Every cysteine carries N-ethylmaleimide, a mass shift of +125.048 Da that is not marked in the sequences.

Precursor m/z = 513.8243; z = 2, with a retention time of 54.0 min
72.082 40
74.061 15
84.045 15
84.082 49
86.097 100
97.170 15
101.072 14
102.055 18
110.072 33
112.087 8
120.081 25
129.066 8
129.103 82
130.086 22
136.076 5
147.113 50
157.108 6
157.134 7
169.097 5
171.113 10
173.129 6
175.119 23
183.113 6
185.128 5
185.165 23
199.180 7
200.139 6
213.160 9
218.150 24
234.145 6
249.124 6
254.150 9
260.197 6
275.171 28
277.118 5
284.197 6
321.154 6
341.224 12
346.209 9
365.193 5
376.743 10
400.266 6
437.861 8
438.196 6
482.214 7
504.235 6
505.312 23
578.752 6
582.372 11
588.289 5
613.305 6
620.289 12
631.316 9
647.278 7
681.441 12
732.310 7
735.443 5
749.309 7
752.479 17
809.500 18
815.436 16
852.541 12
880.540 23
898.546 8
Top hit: RVIVNVAGAK
Probability: 99%
Other contenders: none in contention
Theoretical neutral mass: 1025.6346 Da
Mass error: -0.5 ppm
Share of listed intensity explained: 63%
Bonds covered: 5 of 9
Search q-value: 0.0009
Protein: Bifunctional glutamate/proline--tRNA ligase (GluProRS, P28668)
Organism: Drosophila melanogaster
Peak labels:
ion	m/z
Imm-V	72.082
Imm-K-NH3	84.082
Imm-L/I	86.097
AG-CO internal	101.072
Imm-R-NH3	112.087
AG internal	129.066
y1-H2O	129.103
y1-NH3	130.086
y1	147.113
VA internal	171.113
VI-CO internal	185.165
y2-H2O	200.139
VI internal	213.160
y2	218.150
y3	275.171
b6 2+	341.224
y4	346.209
b7 2+	376.743
precursor-NH3 2+	505.312
b5	582.372
b6	681.441
b7	752.479
b8	809.500
a9	852.541
b9	880.540

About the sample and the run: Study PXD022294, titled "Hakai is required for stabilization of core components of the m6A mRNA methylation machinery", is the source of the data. The origin of the sample is Drosophila melanogaster. Experimental condition: strain: S2R+; material: cells; genotype: control knockdown (lacZ dsRNA). enzyme=trypsin. Tandem mass spectra were obtained on Q Exactive Plus by means of HCD fragmentation.